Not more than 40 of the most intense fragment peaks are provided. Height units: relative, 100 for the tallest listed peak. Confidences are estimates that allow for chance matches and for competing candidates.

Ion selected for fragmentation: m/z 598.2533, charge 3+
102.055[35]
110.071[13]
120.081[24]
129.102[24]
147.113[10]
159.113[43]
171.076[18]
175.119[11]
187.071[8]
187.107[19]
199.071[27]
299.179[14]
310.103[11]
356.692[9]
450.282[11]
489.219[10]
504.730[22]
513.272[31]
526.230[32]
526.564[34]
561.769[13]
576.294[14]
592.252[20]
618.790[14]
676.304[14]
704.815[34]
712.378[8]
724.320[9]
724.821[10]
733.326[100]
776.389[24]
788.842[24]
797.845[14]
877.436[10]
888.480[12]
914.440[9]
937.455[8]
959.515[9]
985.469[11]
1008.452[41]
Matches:
* [-17.0265]-QSEGGDNHASDDFFRK (99%)
Mods: cyclisation to pyroglutamate on the N-terminus
Calculated mass: 1791.7449 Da
Backbone bonds with an ion: 12 of 15
Source protein: 4-aminobutyrate aminotransferase, mitochondrial (ABAT, P80404)
Ion assignments: y13^2 at 733.326; Imm-E at 102.055; y12^2 at 704.815; b2 at 199.071; y1-H2O at 129.102; Imm-F at 120.081; y14-H2O^2 at 788.842; p-H2O^3 at 592.252; a2 at 171.076; y11^2 at 676.304; y10^2 at 618.790; y4^2 at 299.179; y14^2 at 797.845; y9^2 at 561.769; Imm-H at 110.071; y3 at 450.282; b3-H2O at 310.103; y8 at 985.469; y13-H2O^2 M+1 at 724.821; y1 at 147.113; y13^3 at 489.219; y7 at 914.440; y5^2 at 356.692; y13-H2O^2 at 724.320; int. EG at 187.071; y5 at 712.378

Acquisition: Sample from Homo sapiens. Fragmentation was done with HCD.